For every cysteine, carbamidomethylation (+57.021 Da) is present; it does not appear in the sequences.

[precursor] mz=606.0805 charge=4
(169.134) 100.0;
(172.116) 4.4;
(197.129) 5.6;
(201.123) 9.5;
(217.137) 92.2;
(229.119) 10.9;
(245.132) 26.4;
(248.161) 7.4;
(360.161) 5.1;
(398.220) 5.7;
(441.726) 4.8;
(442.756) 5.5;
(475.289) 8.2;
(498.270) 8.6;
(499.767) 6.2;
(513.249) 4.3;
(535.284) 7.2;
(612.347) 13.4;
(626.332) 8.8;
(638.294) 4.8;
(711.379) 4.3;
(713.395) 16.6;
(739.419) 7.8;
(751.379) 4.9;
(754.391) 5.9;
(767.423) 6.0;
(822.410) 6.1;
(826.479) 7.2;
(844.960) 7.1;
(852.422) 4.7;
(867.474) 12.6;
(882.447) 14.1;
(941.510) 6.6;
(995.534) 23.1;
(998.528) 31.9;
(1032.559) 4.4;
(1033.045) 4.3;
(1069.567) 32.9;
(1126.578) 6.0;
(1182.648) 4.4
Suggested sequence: LMLDIFHLQQIAGDITHNITK
Estimated probability: 99%
Next best: none close
Formula: C109H177N29O31S; Error: +1.8 ppm; Share of listed intensity explained: 58%; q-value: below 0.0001; Observed mass: 2420.293 Da; Residues whose order the peaks leave open: L1-M2, D4-F6, H7-Q10, N18-I19, T20-K21
Assigned peaks:
(169.134) 100.0 <n/a>;
(172.116) 4.4 <n/a>;
(197.129) 5.6 <n/a>;
(201.123) 9.5 <LD-CO internal>;
(217.137) 92.2 <a2>;
(229.119) 10.9 <LD internal>;
(245.132) 26.4 <b2>;
(248.161) 7.4 <y2>;
(360.161) 5.1 <MLD internal>;
(398.220) 5.7 <IFH internal>;
(441.726) 4.8 <n/a>;
(442.756) 5.5 <n/a>;
(475.289) 8.2 <y4>;
(498.270) 8.6 <n/a>;
(499.767) 6.2 <y9++>;
(513.249) 4.3 <DIFH internal>;
(535.284) 7.2 <y10++>;
(612.347) 13.4 <y5>;
(626.332) 8.8 <n/a>;
(638.294) 4.8 <n/a>;
(711.379) 4.3 <y13-NH3++>;
(713.395) 16.6 <y6>;
(739.419) 7.8 <n/a>;
(751.379) 4.9 <n/a>;
(754.391) 5.9 <n/a>;
(767.423) 6.0 <y14-H2O++>;
(822.410) 6.1 <n/a>;
(826.479) 7.2 <y7>;
(844.960) 7.1 <y15++>;
(852.422) 4.7 <n/a>;
(867.474) 12.6 <n/a>;
(882.447) 14.1 <n/a>;
(941.510) 6.6 <y8>;
(995.534) 23.1 <n/a>;
(998.528) 31.9 <y9>;
(1032.559) 4.4 <y18++>;
(1033.045) 4.3 <n/a>;
(1069.567) 32.9 <y10>;
(1126.578) 6.0 <n/a>;
(1182.648) 4.4 <y11>

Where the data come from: Sample source (organism): Bombyx mori. Developmental time course of the silkworm Bombyx mori covering egg, larval, pupal and adult stages, profiled by paired proteomics and 3' RNA-seq from the same whole-animal samples. Five pooled replicates per timepoint were measured by label-free single-shot proteomics to characterise stage-specific protein dynamics and compare them with transcripts and with Drosophila melanogaster. Recorded for this sample: material: whole animal; time: pupa, day 3 post-pupation; stage: pupa. Digestion: trypsin. Recorded with HCD fragmentation (instrument: Orbitrap Exploris 480).